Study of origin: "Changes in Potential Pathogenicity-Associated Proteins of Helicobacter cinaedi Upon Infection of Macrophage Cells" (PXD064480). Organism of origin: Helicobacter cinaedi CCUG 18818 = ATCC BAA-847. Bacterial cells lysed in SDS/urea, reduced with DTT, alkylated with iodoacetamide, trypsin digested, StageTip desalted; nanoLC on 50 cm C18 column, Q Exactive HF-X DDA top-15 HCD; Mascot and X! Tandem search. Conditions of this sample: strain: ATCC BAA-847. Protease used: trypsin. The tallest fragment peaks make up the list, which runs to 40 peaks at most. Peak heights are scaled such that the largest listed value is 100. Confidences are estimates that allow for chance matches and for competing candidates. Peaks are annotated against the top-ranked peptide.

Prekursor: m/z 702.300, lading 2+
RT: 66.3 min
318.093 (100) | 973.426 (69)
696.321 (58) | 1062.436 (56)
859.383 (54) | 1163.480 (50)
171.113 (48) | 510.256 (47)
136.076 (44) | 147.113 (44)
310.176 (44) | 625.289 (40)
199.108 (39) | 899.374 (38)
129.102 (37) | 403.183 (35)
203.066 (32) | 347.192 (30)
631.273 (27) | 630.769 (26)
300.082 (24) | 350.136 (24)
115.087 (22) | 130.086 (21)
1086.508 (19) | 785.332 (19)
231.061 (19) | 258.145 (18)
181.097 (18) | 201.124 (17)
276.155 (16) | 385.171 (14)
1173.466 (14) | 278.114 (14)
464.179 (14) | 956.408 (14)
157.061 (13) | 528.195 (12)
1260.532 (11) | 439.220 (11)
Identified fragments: {"y1": 147.113, "y2": 276.155, "y3": 347.192, "y4": 510.256, "y5": 625.289, "y6": 696.321, "y7": 859.383, "y8": 973.426, "y9": 1086.508, "b2": 203.066, "b3": 318.093, "y1-H2O": 129.102, "y1-NH3": 130.086, "y2-H2O": 258.145, "y8-NH3": 956.408, "b3-H2O": 300.082, "b5-NH3": 528.195, "int N[+0.9840]D": 231.061, "int NY": 278.114, "int YAD": 350.136, "int NYAD": 464.179, "Imm-Y": 136.076}
Proposed peptides:
1. SN[+0.9840]DINYADYAEK, very strong, 98%
Monoisotopic mass: 1402.5889 Da | Organism: Helicobacter cinaedi | Measured neutral mass: 1402.585 Da | Stretches of unproven order: S1-N2